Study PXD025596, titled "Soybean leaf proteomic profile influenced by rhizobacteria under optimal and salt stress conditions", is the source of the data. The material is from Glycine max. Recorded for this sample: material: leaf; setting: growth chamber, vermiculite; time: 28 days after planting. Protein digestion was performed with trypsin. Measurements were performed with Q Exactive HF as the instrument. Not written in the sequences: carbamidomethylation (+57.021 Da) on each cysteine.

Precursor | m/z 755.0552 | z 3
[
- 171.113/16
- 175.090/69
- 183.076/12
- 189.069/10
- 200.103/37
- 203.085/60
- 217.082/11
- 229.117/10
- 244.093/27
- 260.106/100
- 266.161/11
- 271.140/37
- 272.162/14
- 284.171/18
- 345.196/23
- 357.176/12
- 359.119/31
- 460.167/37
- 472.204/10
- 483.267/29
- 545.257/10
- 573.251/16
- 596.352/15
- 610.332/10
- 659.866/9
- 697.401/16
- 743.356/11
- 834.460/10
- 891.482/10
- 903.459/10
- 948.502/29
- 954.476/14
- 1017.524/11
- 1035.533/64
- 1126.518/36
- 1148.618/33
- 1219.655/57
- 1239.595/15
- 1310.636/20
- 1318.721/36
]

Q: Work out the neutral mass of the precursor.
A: 2262.144 Da, the result of (m/z minus 1.00728) times 3.

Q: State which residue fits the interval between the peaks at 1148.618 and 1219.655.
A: The gap comes to 71.037. The residue that fits is alanine (A), residue mass 71.037.

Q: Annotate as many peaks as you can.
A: 284.171: y2 | 483.267: y5 | 596.352: y6 | 697.401: y7 | 834.460: y8 | 891.482: y9 | 948.502: y10 | 1035.533: y11 | 1148.618: y12 | 1219.655: y13 | 610.332: y13++ | 1318.721: y14 | 659.866: y14++ | 203.085: b2 | 260.106: b3 | 266.161: y2-H2O | 1017.524: y11-H2O | 175.090: a2 | 171.113: int(GL) | 189.069: int(MG) | 200.103: int(GAA) | 217.082: int(TD) | 229.117: int(DI) | 244.093: int(DQ) | 272.162: int(GLT) | 357.176: int(QDI) | 359.119: int(DQD) | 460.167: int(TDQD) | 472.204: int(DQDI)

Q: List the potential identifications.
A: AMGLTDQDIVALSGGHTIGAAHK
Confidence: high, 99%

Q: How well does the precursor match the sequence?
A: The theoretical value, m/z 755.0548, yields a relative error of +0.5 ppm.

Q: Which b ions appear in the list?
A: b2 and b3.

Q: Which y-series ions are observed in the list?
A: y2, y5, y6, y7, y8, y9, y10, y11, y12, y13 and y14.